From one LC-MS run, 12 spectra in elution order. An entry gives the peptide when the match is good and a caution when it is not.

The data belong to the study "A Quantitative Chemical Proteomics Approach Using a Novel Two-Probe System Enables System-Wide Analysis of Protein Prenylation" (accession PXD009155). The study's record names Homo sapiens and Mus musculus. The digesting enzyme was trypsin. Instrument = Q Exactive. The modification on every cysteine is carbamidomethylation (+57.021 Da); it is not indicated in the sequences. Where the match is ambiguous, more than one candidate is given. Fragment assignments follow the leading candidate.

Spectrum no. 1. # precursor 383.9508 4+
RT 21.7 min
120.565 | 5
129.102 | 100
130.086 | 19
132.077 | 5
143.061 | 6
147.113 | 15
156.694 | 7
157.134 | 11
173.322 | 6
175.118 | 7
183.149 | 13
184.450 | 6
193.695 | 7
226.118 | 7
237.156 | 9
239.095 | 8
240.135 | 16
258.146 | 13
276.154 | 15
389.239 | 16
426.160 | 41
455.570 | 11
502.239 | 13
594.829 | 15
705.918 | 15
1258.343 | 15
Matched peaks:
y1 +K 147.113
y2 +E 276.154
y3 +L 389.239
b2 +KE 258.146
y1-18 129.102
y1-17 130.086
b2-18 240.135
Interpretation: KEETLREEELEK [probable, 90%]
Precursor mass error: +0.7 ppm
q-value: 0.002

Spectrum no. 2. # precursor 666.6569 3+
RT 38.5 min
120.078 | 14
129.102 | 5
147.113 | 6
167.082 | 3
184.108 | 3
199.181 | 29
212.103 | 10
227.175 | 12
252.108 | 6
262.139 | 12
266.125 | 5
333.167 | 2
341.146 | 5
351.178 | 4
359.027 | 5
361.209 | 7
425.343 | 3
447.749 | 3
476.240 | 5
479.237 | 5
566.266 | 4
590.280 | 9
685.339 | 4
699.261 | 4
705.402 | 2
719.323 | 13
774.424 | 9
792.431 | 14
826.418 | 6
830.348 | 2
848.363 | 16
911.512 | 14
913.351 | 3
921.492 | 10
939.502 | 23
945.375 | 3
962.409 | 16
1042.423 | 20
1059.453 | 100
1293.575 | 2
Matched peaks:
y1 +K 147.113
y2 +D 262.139
y3 +V 361.209
y4 +D 476.240
y5 +N 590.280
y6 +E 719.323
y7 +E 848.363
y8 +N 962.409
y9 +P 1059.453
y11 +SF 1293.575
b2 +IL 227.175
b6 705.402
b7 +S 792.431
b8 +F 939.502
y1-18 129.102
y7-18 830.348
y8-17 945.375
y9-17 1042.423
b7-18 774.424
b8-18 921.492
a2 199.181
a8 911.512
int PN-28 184.108
int PN 212.103
int NH 252.108
int HQ 266.125
int PNE 341.146
int VNH 351.178
int VNHQ 479.237
int PNEEND 699.261
imm. F 120.078
Interpretation: ILVNHQSFPNEENDVDK [secure, 99%]
Precursor mass error: -0.1 ppm
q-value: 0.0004

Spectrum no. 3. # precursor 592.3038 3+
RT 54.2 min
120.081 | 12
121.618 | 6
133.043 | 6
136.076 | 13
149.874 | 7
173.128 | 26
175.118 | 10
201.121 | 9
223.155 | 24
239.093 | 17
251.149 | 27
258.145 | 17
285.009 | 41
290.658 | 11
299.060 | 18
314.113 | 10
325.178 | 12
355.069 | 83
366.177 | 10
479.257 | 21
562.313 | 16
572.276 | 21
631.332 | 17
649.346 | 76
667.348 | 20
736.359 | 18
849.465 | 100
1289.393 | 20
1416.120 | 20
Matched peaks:
y6 649.346
y6^2 325.178
y8 +SI 849.465
b2 +HL 251.149
b3 +D 366.177
b4 +L 479.257
b5^2 +T 290.658
b6 +S 667.348
y6-18 631.332
a2 223.155
int SI-28 173.128
int SI 201.121
imm. C(cam) 133.043
Interpretation: HLDLTSCVSITNSSLK [probable, 90%]
Precursor mass error: -2.0 ppm
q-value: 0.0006

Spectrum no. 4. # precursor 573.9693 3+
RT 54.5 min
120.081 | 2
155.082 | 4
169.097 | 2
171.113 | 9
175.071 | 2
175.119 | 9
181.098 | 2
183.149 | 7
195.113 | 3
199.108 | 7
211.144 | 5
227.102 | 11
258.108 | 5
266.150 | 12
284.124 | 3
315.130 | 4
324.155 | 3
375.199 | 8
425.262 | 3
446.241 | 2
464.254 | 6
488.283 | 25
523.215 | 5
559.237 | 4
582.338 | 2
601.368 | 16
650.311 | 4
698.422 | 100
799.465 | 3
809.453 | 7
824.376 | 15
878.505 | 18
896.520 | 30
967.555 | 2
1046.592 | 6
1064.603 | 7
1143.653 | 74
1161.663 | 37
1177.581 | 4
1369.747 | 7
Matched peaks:
y1 +R 175.119
y3 +AE 375.199
y4 +L 488.283
y5 +L 601.368
y6 +P 698.422
y7 +T 799.465
y8 +P 896.520
y9 +A 967.555
y10 +P 1064.603
y11 +P 1161.663
b2 +SS 175.071
b6 559.237
b9 +PPA 824.376
y8-18 878.505
y10-18 1046.592
y11-18 1143.653
y13-18 1369.747
b3-18 258.108
b4-18 315.130
int GP 155.082
int PA 169.097
int PT-28 171.113
int PT-18 181.098
int PL-28 183.149
int PP 195.113
int PT 199.108
int PL 211.144
int PE 227.102
int PPA 266.150
int GPE 284.124
int PEP 324.155
Interpretation: SSTGPEPPAPTPLLAER [secure, 99%]
Precursor mass error: +1.3 ppm
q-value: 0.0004

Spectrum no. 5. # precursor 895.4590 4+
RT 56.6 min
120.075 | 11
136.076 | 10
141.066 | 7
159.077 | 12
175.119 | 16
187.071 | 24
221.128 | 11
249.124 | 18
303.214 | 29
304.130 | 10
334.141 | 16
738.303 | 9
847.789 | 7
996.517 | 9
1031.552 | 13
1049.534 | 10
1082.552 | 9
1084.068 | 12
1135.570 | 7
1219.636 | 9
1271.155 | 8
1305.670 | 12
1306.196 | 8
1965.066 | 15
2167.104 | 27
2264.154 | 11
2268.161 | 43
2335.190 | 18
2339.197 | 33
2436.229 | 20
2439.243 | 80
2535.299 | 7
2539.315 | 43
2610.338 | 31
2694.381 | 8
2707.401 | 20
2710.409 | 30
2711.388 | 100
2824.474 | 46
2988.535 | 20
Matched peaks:
y1 +R 175.119
y2 +K 303.214
y9 1031.552
y17 1965.066
y22 2439.243
y25 +TAV 2710.409
y30^3 1082.552
b2 +GE 187.071
b3 +F 334.141
b32^3 1135.570
b7-18 738.303
a2 159.077
imm. Y 136.076
Interpretation: GEFTGTYITAVTATSNEIKESPLHGTQNTINKR [probable, 90%]
Precursor mass error: +1.6 ppm
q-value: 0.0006

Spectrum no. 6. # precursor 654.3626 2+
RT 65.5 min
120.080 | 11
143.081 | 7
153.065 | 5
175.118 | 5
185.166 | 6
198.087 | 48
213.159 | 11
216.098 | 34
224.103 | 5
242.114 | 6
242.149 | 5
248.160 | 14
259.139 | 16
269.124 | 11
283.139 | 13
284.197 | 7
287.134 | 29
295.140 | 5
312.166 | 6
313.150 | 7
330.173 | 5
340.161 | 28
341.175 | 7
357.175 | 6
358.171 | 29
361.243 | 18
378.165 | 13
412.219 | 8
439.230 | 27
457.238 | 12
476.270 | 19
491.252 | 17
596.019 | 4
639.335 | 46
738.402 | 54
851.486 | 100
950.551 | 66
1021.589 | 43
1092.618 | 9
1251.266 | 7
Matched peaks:
y2 +TK 248.160
y3 +I 361.243
y4 +D 476.270
y5 +Y 639.335
y6 +V 738.402
y7 +I 851.486
y8 +V 950.551
y9 +A 1021.589
y10 +A 1092.618
b3 +GSA 216.098
b4 +A 287.134
b5 +A 358.171
b6 +V 457.238
b3-18 198.087
b4-18 269.124
b5-18 340.161
b6-18 439.230
a4 259.139
int AA 143.081
int VI-28 185.166
int VI 213.159
int AAV 242.149
int AVI 284.197
int VYD 378.165
int IVYD 491.252
Interpretation: GSAAAVIVYDITK [secure, 99%]
Precursor mass error: -2.0 ppm
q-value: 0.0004

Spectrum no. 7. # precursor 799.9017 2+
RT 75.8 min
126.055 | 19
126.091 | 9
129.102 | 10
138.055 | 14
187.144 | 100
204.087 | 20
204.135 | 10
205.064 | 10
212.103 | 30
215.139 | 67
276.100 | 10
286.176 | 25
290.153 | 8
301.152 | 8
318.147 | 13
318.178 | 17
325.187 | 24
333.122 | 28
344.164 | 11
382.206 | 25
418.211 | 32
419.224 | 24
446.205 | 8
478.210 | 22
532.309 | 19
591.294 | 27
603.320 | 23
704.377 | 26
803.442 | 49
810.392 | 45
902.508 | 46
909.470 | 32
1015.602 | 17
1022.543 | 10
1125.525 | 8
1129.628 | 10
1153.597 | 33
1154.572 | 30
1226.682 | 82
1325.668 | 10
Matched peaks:
y2 +GK 204.135
y3 +N 318.178
y4 +T 419.224
y5 +I 532.309
y7 +YD 810.392
y8 +V 909.470
y9 +L 1022.543
y10 +M 1153.597
b3 +GAM[Oxidation] 276.100
b4 +G 333.122
b5 +I 446.205
y1-18 129.102
y3-17 301.152
b3-64 212.103
b5-64 382.206
a5 418.211
int M[Oxidation]GI 318.147
Interpretation: GAM[Oxidation]GIMLVYDITNGK [secure, 99%]
Precursor mass error: +2.8 ppm
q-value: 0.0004
Probably co-isolated: TLASPNIVVILCGNK, charge 2, m/z 799.95; its peaks: b2 215.139, b3 286.176, y4 478.210, y5 591.294, y6 704.377, y7 803.442, y8 902.508, y9 1015.602

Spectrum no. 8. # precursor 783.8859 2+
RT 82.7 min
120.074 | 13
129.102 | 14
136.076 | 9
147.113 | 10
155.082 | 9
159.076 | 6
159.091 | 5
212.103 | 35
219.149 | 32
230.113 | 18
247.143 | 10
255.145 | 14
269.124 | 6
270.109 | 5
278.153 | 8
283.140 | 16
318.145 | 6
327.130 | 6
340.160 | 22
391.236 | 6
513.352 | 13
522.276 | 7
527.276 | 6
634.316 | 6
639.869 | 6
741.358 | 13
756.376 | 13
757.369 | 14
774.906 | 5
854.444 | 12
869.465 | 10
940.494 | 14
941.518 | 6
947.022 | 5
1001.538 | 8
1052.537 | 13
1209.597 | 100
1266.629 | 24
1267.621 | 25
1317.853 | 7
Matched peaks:
y1 +K 147.113
y2 +M 278.153
y3 +L 391.236
y4 +M 522.276
y6 +YA 756.376
y7 +L 869.465
y8 +A 940.494
y11 +PGD 1209.597
y12 +G 1266.629
b3 +AGT 230.113
y1-18 129.102
b3-18 212.103
b4-18 283.140
b5-18 340.160
int GP 155.082
int GT 159.076
int PGD 270.109
int GPGD 327.130
imm. Y 136.076
y12 isotope 1267.621
Interpretation: AGTAGPGDALYAMLMK [secure, 99%]
Precursor mass error: -0.6 ppm
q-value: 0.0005

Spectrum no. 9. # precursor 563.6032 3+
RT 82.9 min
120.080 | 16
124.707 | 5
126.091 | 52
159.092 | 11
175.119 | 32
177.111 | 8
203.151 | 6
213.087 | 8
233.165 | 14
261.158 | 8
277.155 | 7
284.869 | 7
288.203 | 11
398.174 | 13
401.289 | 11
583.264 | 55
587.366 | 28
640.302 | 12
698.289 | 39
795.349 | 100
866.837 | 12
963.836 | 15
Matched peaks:
y1 +R 175.119
y4 +TCF 583.264
y5 +D 698.289
y6 +P 795.349
y6^2 398.174
b2 +FI 261.158
a2 233.165
int PD 213.087
int YL 277.155
imm. F 120.080
Interpretation: FIEDYLLPDTCFR [probable, 90%]
Precursor mass error: -2.3 ppm
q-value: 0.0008

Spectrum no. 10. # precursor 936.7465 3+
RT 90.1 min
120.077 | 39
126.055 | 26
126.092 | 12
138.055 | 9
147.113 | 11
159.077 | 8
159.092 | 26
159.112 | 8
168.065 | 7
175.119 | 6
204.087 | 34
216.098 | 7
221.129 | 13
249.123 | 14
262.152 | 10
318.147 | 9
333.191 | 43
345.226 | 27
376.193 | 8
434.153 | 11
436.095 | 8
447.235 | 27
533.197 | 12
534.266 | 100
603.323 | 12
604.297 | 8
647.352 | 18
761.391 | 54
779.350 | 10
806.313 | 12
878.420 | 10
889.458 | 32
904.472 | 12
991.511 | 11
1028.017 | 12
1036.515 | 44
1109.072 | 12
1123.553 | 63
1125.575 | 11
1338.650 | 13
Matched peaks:
y1 +K 147.113
y2 +W 333.191
y3 +N 447.235
y4 +S 534.266
y5 +L 647.352
y6 +N 761.391
y7 +Q 889.458
y8 +F 1036.515
y9 +S 1123.553
y11 +SQ 1338.650
b7 806.313
int SQ 216.098
int TF-28 221.129
int TF 249.123
int CCL 434.153
int DCC 436.095
imm. W 159.092
Interpretation: GSDCCLLTFSVDDSQSFQNLSNWK [probable, 90%]
Precursor mass error: +0.3 ppm
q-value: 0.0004

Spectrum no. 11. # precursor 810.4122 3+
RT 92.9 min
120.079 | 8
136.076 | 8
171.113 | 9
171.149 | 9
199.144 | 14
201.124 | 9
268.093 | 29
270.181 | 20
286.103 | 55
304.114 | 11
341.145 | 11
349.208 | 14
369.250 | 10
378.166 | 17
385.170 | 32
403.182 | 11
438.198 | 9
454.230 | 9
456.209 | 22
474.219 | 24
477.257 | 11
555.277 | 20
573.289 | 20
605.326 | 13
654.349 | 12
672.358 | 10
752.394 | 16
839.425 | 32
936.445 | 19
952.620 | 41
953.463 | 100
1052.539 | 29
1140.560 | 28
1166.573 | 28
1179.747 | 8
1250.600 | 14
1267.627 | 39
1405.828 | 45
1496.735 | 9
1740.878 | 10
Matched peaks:
y3 +TTK 349.208
y5 +QQ 605.326
y6 +F 752.394
y7 +S 839.425
y8 +N 953.463
y9 +V 1052.539
y10 +N 1166.573
y11 +T 1267.627
b3 +DST 304.114
b4 +V 403.182
b5 +A 474.219
b6 +V 573.289
b7 +V 672.358
y8-17 936.445
y11-17 1250.600
b3-18 286.103
b4-18 385.170
b5-18 456.209
b6-18 555.277
b7-18 654.349
int VA 171.113
int VV-28 171.149
int VV 199.144
int TV 201.124
int VAV 270.181
int VAVV 369.250
int VYD 378.166
imm. F 120.079
imm. Y 136.076
Interpretation: DSTVAVVVYDITNVNSFQQTTK [secure, 99%]
Precursor mass error: +1.1 ppm
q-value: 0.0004

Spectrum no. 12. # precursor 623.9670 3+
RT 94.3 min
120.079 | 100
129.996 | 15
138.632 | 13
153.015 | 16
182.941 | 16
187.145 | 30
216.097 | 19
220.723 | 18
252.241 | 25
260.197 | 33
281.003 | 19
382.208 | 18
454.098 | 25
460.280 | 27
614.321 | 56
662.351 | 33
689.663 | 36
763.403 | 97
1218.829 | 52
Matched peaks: -
Interpretation: unknown